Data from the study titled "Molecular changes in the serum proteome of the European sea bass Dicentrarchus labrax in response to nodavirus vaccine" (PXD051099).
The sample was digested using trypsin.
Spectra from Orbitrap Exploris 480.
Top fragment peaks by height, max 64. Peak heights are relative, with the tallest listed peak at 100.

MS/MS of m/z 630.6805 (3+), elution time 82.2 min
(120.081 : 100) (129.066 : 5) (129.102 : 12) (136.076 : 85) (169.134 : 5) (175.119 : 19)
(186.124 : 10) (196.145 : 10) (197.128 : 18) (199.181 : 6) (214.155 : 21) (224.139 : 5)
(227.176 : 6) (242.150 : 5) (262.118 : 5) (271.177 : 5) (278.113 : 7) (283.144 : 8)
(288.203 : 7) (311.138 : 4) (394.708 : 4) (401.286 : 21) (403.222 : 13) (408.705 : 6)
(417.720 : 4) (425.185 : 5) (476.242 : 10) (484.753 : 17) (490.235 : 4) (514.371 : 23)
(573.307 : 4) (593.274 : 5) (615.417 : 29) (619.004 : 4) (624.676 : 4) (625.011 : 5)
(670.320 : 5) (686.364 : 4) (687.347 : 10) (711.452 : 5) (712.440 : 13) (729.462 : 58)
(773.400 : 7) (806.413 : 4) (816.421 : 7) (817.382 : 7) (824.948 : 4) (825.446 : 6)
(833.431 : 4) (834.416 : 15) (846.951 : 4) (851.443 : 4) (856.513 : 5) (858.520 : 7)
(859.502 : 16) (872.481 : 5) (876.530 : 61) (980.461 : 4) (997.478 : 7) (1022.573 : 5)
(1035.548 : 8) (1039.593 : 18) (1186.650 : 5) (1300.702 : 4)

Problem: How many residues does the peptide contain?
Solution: It has 15 residues.

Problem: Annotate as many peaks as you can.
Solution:
120.081 immonium F
136.076 immonium Y
175.119 y1
186.124 int GK
199.181 int LL-CO
214.155 a2
224.139 b2-H2O
227.176 int LL
242.150 b2
262.118 int NF
271.177 a3
278.113 int YN
283.144 int FY-CO
288.203 y2
311.138 int FY
401.286 y3
425.185 int YNF
514.371 y4
573.307 b5-NH3
615.417 y5
624.676 p-H2O³⁺
625.011 p-NH3³⁺
686.364 b6-H2O
687.347 b6-NH3
711.452 y6-H2O
712.440 y6-NH3
729.462 y6
824.948 y13²⁺
825.446 y13²⁺ iso1
833.431 b7-H2O
834.416 b7-NH3
851.443 b7
858.520 y7-H2O
859.502 y7-NH3
872.481 y14-H2O²⁺
876.530 y7
997.478 b8-NH3
1022.573 y8-NH3
1039.593 y8
1186.650 y9
1300.702 y10

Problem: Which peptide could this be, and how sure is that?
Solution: QIGKYNFYFNTLLLR
Confidence: near certain, 99%